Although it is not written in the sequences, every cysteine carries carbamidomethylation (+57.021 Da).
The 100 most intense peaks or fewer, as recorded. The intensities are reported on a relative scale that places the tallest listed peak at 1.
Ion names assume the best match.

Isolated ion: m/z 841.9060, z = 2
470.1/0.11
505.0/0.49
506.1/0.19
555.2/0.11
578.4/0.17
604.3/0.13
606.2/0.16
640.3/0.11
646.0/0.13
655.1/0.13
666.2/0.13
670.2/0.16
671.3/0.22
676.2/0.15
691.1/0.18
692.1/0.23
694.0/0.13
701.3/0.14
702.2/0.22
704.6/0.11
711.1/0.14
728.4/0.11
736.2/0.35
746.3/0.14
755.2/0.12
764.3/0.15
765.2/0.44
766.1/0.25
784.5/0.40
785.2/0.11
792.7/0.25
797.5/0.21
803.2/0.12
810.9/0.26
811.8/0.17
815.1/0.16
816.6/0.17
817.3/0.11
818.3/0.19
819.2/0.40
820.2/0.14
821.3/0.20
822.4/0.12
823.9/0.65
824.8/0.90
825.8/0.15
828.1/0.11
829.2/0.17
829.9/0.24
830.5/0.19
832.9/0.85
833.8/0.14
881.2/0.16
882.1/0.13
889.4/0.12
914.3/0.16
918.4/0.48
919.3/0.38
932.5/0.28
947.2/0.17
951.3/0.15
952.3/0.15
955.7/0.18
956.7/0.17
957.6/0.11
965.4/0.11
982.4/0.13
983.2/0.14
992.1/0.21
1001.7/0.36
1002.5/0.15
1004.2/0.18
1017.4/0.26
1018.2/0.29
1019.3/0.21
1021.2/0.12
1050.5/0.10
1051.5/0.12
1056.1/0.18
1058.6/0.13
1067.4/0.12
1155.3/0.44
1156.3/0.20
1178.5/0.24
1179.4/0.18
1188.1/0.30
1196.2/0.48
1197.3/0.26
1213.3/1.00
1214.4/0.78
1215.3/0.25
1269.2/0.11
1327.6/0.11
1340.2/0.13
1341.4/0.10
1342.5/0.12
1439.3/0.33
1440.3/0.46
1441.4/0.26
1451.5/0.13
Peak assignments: 701.3: y6 | 736.2: b7 | 784.5: y14++ | 832.9: p-H2O++ | 947.2: y8 | 982.4: b9 | 1018.2: y9 | 1019.3: y9 iso1 | 1155.3: y10 | 1156.3: y10 iso1 | 1439.3: b13
Plausible peptides:
1. DGEIIHAMDTQEVPK [0.90]
PTMs: none | Calculated mass: 1681.7981 Da | Error: -0.4 ppm | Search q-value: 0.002 | Species: Ceratopteris richardii | Order not shown by the fragments: G2-I5, M8-D9, T10-V13, P14-K15

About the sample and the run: The sample analysed here came from Ceratopteris richardii. Sample details: run type: fraction series; material: frond extract; extract: native extract, size exclusion chromatography. Proteins were proteolysed with trypsin. The peptides were measured on Orbitrap Fusion. Fragments were measured at unit resolution, so match them within 0.5 m/z.